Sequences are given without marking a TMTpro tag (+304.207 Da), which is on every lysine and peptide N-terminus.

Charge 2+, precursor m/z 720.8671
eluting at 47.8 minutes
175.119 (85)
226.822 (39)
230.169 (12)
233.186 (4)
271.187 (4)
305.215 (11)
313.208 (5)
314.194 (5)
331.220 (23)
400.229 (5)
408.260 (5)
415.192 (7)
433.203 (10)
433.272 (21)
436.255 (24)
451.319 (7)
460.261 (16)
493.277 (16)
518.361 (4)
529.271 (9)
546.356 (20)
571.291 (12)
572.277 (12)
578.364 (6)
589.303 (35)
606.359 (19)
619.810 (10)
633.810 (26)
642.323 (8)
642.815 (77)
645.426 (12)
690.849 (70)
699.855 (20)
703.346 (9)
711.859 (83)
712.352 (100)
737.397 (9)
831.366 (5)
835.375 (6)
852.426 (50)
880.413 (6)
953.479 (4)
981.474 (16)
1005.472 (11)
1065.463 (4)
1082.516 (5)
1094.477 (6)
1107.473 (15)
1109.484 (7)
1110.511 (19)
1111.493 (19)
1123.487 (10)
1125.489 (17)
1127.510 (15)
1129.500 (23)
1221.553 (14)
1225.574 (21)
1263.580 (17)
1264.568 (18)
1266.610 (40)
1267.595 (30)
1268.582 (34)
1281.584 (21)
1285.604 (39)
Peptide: MGIMDEERR
Confidence in the match: 0.99
Chemical formula: C52[13C]7H102N16[15N]2O19S2; Theoretical neutral mass: 1439.7186 Da; Precursor mass error: +0.8 ppm; Matched intensity: 49%; Backbone bonds with an ion: 8 of 8; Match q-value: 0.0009; Order taken from the database: none
Assigned peaks: 175.119 = y1, 305.215 = tag ion, 313.208 = y2-H2O, 314.194 = y2-NH3, 331.220 = y2, 408.260 = a1, 415.192 = internal-EER, 436.255 = b1, 460.261 = y3, 493.277 = b2, 571.291 = y4-H2O, 572.277 = y4-NH3, 578.364 = a3, 589.303 = y4, 606.359 = b3, 633.810 = b8++, 711.859 = parent-H2O++, 712.352 = parent-NH3++, 737.397 = b4, 835.375 = y6, 852.426 = b5, 953.479 = a6, 981.474 = b6, 1005.472 = y8, 1082.516 = a7, 1110.511 = b7, 1266.610 = b8

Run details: The protein sample was treated with trypsin for digestion. The experiment used Orbitrap Fusion Lumos as its mass spectrometer.